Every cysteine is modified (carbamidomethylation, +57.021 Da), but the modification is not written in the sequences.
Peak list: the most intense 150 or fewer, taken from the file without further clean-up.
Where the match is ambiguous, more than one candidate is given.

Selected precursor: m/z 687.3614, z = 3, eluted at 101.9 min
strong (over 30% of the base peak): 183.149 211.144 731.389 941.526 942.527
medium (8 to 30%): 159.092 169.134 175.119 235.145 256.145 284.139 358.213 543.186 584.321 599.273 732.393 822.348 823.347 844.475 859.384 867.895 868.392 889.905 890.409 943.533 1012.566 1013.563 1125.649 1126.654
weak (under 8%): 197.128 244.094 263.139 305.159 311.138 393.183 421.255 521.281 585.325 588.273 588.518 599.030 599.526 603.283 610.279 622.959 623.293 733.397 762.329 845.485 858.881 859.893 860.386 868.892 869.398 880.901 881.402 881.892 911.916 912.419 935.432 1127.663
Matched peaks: 175.119 is y1, 421.255 is y3, 584.321 is y4, 731.389 is y5, 844.475 is y6, 941.526 is y7, 1012.566 is y8, 1125.649 is y9, 263.139 is b2, 822.348 is b7, 935.432 is b8, 305.159 is y2-17, 235.145 is a2, 183.149 is internal PI-28, 211.144 is internal PI, 244.094 is internal NE, 311.138 is internal FY, 358.213 is internal PIF, 521.281 is internal PIFY, 585.325 is y4 isotope, 732.393 is y5 isotope, 733.397 is y5 2nd isotope, 823.347 is b7 isotope, 845.485 is y6 isotope, 942.527 is y7 isotope, 943.533 is y7 2nd isotope, 1013.563 is y8 isotope, 1126.654 is y9 isotope, 1127.663 is y9 2nd isotope
Peptide: YVQGMNEILAPIFYVFR
Conf.: 99%
Modified residues: none; Chemical formula: C99H146N22O24S; Monoisotopic mass: 2059.0601 Da; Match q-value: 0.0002; Observed mass: 2059.062 Da

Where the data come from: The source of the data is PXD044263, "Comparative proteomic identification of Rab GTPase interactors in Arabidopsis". The sample derives from Arabidopsis thaliana. The study sought candidate interactors of post-Golgi Rab GTPases in Arabidopsis roots. GFP-tagged RAB-A5c, RAB-A2a and RAB-G3f were pulled down with anti-GFP beads from crosslinked microsomes, with untagged wild-type Col-0 plants as control, about three replicates per line. Interactor lists were ranked by comparing the proteomes. Experimental condition: strain: Col-0; material: roots; treatment: naphthyl acetic acid; dose: 5 µM; time: 3 days after treatment (17 days growth); medium: 0.3x Murashige and Skoog, 1% sucrose, liquid; extract: anti-GFP co-immunoprecipitation of crosslinked microsomes. Protein cleavage by trypsin. These spectra were measured on Q Exactive.